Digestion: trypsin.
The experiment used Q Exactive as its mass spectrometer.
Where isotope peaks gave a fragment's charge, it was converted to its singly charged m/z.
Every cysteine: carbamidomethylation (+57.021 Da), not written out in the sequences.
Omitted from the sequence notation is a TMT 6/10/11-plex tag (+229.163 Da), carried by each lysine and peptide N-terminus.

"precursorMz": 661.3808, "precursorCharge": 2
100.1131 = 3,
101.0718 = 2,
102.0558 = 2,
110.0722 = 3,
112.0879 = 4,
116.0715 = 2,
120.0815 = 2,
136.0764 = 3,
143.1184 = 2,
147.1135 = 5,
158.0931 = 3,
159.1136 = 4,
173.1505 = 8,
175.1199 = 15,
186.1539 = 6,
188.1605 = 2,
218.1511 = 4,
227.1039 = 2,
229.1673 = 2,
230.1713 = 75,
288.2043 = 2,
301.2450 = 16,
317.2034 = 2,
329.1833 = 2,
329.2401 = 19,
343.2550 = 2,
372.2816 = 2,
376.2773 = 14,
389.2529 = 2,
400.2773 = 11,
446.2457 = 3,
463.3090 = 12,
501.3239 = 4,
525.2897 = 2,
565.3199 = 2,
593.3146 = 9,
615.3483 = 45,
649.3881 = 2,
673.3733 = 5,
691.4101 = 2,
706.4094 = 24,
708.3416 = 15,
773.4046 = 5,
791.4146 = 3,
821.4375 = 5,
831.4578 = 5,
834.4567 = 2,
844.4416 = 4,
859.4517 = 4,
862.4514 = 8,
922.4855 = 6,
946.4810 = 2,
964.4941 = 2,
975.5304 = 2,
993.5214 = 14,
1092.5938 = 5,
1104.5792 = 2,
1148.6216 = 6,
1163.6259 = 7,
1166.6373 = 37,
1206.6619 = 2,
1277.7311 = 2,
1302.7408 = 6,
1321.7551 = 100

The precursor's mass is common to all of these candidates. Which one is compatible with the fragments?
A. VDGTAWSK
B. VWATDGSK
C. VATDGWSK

Option C, VATDGWSK.

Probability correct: 99%
Identified fragments: cleaved tag = 230.1713 | a1 = 301.2450 | b1 = 329.2401 | a2 = 372.2816 | y1 = 376.2773 | b2 = 400.2773 | y2 = 463.3090 | b3 = 501.3239 | y3 = 649.3881 | b5 = 673.3733 | y4 = 706.4094 | y5 = 821.4375 | a6 = 831.4578 | b6 = 859.4517 | y6 = 922.4855 | b7 = 946.4810 | y7 = 993.5214 | precursor = 1321.7551